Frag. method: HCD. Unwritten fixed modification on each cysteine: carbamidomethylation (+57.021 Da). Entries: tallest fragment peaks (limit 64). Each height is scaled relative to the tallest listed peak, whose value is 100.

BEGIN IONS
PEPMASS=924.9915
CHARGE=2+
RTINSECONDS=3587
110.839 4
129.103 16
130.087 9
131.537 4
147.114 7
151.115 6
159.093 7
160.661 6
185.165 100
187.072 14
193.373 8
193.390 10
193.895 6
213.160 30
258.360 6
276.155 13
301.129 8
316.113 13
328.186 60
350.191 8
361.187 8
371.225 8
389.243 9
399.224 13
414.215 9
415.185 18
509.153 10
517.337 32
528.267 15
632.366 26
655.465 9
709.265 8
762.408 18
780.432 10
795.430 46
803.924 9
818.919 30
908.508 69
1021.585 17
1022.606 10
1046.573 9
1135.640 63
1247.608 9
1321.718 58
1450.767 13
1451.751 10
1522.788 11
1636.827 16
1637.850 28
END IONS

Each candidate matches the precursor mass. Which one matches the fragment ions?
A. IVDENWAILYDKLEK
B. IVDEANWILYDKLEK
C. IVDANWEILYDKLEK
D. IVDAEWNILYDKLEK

IVDAEWNILYDKLEK, labeled D.

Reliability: 99%
Fragment assignments: 129.10 -> y1-H2O, 130.09 -> y1-NH3, 147.11 -> y1, 159.09 -> imm(W), 185.17 -> a2, 187.07 -> int DA, 213.16 -> b2, 276.16 -> y2, 301.13 -> int WN, 316.11 -> int DAE, 328.19 -> b3, 371.23 -> y3-H2O, 389.24 -> y3, 399.22 -> b4, 414.22 -> int WNI, 415.19 -> int VDAE, 517.34 -> y4, 528.27 -> b5, 632.37 -> y5, 795.43 -> y6, 818.92 -> y13²⁺, 908.51 -> y7, 1021.59 -> y8, 1135.64 -> y9, 1321.72 -> y10, 1450.77 -> y11, 1636.83 -> y13